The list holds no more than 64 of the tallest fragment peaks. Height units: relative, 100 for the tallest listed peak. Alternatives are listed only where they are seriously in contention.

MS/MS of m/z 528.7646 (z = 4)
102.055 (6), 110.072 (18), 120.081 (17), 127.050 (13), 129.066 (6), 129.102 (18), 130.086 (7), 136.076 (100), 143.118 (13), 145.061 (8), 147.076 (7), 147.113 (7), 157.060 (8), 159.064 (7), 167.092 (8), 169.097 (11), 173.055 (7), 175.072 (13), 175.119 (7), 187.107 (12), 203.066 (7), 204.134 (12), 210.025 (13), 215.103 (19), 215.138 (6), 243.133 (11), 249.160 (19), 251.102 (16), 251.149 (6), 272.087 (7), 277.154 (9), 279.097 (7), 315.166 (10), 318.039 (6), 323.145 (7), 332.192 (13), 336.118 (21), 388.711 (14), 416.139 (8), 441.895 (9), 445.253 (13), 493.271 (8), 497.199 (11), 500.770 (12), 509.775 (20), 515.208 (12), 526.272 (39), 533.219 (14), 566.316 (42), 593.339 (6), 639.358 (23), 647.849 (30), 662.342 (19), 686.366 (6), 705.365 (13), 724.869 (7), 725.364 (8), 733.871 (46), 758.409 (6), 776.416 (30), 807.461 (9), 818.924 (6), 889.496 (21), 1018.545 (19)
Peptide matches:
1) VDSSSGLGDYLELHIH(cam)QGK, fairly confident
PTMs: carbamidomethylation on H16
Molecular formula: C91H142N26O32
Error: +0.4 ppm
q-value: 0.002
Measured neutral mass: 2111.029 Da
Peak identities: 102.055 [immonium E] | 110.072 [immonium H] | 127.050 [SG-H2O internal] | 129.102 [y1-H2O] | 130.086 [y1-NH3] | 136.076 [immonium Y] | 145.061 [SG internal] | 147.076 [SS-CO internal] | 147.113 [y1] | 157.060 [SS-H2O internal] | 173.055 [GD internal] | 175.072 [SS internal] | 187.107 [a2] | 203.066 [DS internal] | 204.134 [y2] | 215.103 [b2] | 215.138 [LE-CO internal] | 243.133 [LE internal] | 249.160 [YL-CO internal] | 251.102 [DY-CO internal] | 251.149 [LH internal] | 277.154 [YL internal] | 279.097 [DY internal] | 315.166 [y3-NH3] | 323.145 [H(cam)Q internal] | 332.192 [y3] | 336.118 [GDY internal] | 388.711 [y6++] | 445.253 [y7++] | 500.770 [y8-H2O++] | 509.775 [y8++] | 515.208 [b6-H2O] | 526.272 [y4] | 533.219 [b6] | 566.316 [y9++] | 639.358 [y5] | 647.849 [y10++] | 705.365 [y11++] | 724.869 [y12-H2O++] | 725.364 [y12-NH3++] | 733.871 [y12++] | 776.416 [y6] | 818.924 [y14++] | 889.496 [y7] | 1018.545 [y8]

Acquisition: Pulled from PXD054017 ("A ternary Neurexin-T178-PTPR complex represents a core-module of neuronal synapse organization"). The study covers Mus musculus and Rattus norvegicus. Proteins were proteolysed with trypsin.